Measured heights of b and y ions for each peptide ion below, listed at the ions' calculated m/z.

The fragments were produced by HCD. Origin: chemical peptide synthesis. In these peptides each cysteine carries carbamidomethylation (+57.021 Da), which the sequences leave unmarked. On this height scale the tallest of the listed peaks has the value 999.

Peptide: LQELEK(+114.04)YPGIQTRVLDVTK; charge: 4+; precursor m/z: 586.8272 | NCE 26
147.1128 10 y1+
242.1499 110 b2+
248.1605 20 y2+
347.2289 30 y3+
371.1925 50 b3+
428.2322 20 b6++
442.9295 230 y12+++
484.2766 30 b4+
497.2840 10 y13+++
509.7638 20 b7++
530.3115 10 y9++
577.9966 30 y14+++
613.3192 50 b5+
615.3643 90 y11++
621.0108 20 y15+++
658.7054 40 y16+++
663.8906 999 y12++
701.7197 60 y17+++
744.4059 20 y18+++
745.4223 120 y13++
855.4570 40 b6+
866.4912 20 y14++
931.0125 10 y15++
1018.5204 30 b7+

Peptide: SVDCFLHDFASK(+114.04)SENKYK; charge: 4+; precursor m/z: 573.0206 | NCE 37
147.1128 769 y1+
187.1077 719 b2+
302.1347 80 b3+
310.1761 649 y2+
384.6980 80 y6++
438.2711 200 y3+
549.2829 200 y8++
552.3140 220 y4+
658.3357 140 y10++
681.3566 260 y5+
715.8492 150 y11++
768.3887 999 y6+
784.3786 589 y12++
840.9207 140 y13++
914.4548 130 y14++
1010.5266 100 y7+
1097.5586 260 y8+
1168.5957 180 y9+
1315.6641 150 y10+
1430.6910 180 y11+

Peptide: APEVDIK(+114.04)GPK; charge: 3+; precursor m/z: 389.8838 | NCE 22
147.1128 86 y1+
169.0972 243 b2+
244.1656 185 y2+
272.1661 43 y4++
298.1397 128 b3+
301.1870 885 y3+
328.7081 128 y5++
386.2216 43 y6++
397.2082 143 b4+
435.7558 86 y7++
500.2771 128 y8++
512.2351 414 b5+
543.3250 285 y4+
548.8035 999 y9++
625.3192 185 b6+
656.4090 100 y5+
771.4359 200 y6+
870.5043 100 y7+

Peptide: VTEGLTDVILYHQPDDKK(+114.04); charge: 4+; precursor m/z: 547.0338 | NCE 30
201.1234 240 b2+
261.1557 180 y1+
282.1435 20 y6+++
330.1660 30 b3+
387.1874 140 b4+
389.2507 100 y2+
419.8789 20 y9+++
457.5736 30 y10+++
491.2411 400 y7++
500.2715 110 b5+
504.2776 130 y3+
572.7727 470 y8++
619.3046 40 y4+
629.3148 979 y9++
662.3373 20 y16+++
671.3561 20 b12++
685.8568 859 y10++
716.3574 999 y5+
735.3910 200 y11++
792.9045 190 y12++
815.4146 130 b8+
843.4283 190 y13++
844.4159 140 y6+
899.9703 10 y14++
928.4986 100 b9+
981.4749 100 y7+
1144.5382 50 y8+
1257.6222 20 y9+

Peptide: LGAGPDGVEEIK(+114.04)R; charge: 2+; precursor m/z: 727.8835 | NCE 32
171.1128 240 b2+
175.1190 200 y1+
242.1499 70 b3+
299.1714 90 b4+
417.2568 170 y2+
530.3409 130 y3+
578.8015 430 y9++
607.3122 350 y10++
642.8307 70 y11++
659.3835 230 y4+
667.3409 60 b8+
671.3415 90 y12++
788.4261 999 y5+
887.4945 240 y6+
944.5160 629 y7+
1059.5430 340 y8+
1156.5957 430 y9+
1213.6172 200 y10+
1341.6757 60 y12+

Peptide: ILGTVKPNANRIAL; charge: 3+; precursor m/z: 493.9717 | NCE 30
132.1019 200 y1+
203.1390 20 y2+
227.1754 200 b2+
284.1969 30 b3+
434.7536 50 y8++
484.3130 30 b5+
498.8011 200 y9++
548.3353 50 y10++
586.3671 20 y5+
598.8591 60 y11++
627.3699 999 y12++
639.3881 20 b12++
657.4042 20 y6+
674.9066 80 b13++
683.9119 420 y13++
771.4471 40 y7+
868.4999 839 y8+
996.5949 80 y9+

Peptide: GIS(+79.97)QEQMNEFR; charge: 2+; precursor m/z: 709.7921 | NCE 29
171.1128 120 b2+
175.1190 300 y1+
322.1874 440 y2+
338.1112 100 b3+
451.2299 210 y3+
565.2729 509 y4+
595.2123 40 b5+
696.3134 709 y5+
824.3719 999 y6+
953.4146 889 y7+
1081.4731 150 y8+
1248.4714 80 y9+

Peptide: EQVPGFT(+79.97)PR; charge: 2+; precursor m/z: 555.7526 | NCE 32
175.1190 40 y1+
258.1085 809 b2+
272.1717 699 y2+
357.1768 90 b3+
377.6678 500 y6++
427.2020 10 y7++
453.1857 10 y3+
600.2542 30 y4+
657.2756 80 y5+
754.3284 999 y6+
853.3968 60 y7+

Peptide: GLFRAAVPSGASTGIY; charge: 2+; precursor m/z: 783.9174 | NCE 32
171.1128 40 b2+
182.0812 100 y1+
295.1652 80 y2+
352.1867 20 y3+
406.7425 20 b8++
453.2344 10 y4+
474.2823 40 b4+
478.7693 80 b10++
514.2878 170 b11++
545.3195 30 b5+
557.8038 30 b12++
608.3276 10 b13++
616.3566 160 b6+
625.3304 10 y13++
636.8384 60 b14++
693.3804 20 b15++
715.4250 999 b7+
812.4777 10 b8+
852.4098 150 y9+
899.5098 50 b9+
956.5312 60 b10+
1027.5684 150 b11+
1114.6003 70 b12+
1215.6481 40 b13+
1272.6696 260 b14+

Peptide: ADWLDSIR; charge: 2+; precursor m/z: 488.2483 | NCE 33
175.1190 220 y1+
187.0713 120 b2+
288.2030 70 y2+
373.1506 120 b3+
375.2350 380 y3+
395.2163 30 y6++
490.2620 999 y4+
603.3461 919 y5+
789.4254 380 y6+
904.4523 120 y7+

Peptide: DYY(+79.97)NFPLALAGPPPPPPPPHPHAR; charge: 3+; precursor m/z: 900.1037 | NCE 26
175.1190 20 y1+
279.0975 70 b2+
406.2197 40 y7++
454.7461 90 y8++
480.2677 40 y4+
503.2725 210 y9++
522.1272 90 b3+
551.7989 260 y10++
600.3253 310 y11++
636.1701 150 b4+
648.8516 330 y12++
697.3780 549 y13++
714.3794 20 y6+
725.8887 300 y14++
761.4073 210 y15++
783.2385 370 b5+
811.4322 60 y7+
817.9493 230 y16++
853.4679 130 y17++
908.4849 80 y8+
910.0099 60 y18++
958.5363 999 y19++
993.3754 30 b7+
1005.5377 130 y9+
1032.0706 150 y20++
1064.4125 120 b8+
1089.0920 140 y21++
1102.5905 120 y10+
1177.4966 60 b9+
1199.6432 130 y11+
1210.6068 160 y22++
1248.5337 50 b10+
1296.6960 80 y12+
1305.5552 80 b11+
1393.7488 30 y13+

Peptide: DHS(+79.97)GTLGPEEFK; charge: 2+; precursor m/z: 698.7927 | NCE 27
147.1128 190 y1+
253.0931 999 b2+
294.1812 569 y2+
420.0915 100 b3+
423.2238 140 y3+
578.1606 150 b5+
641.2792 809 y11++
649.3192 350 y5+
691.2447 220 b6+
706.3406 739 y6+
748.2662 160 b7+
819.4247 320 y7+
920.4724 100 y8+
974.3615 120 b9+
977.4938 559 y9+
1103.4041 240 b10+
1144.4922 420 y10+
1250.4725 120 b11+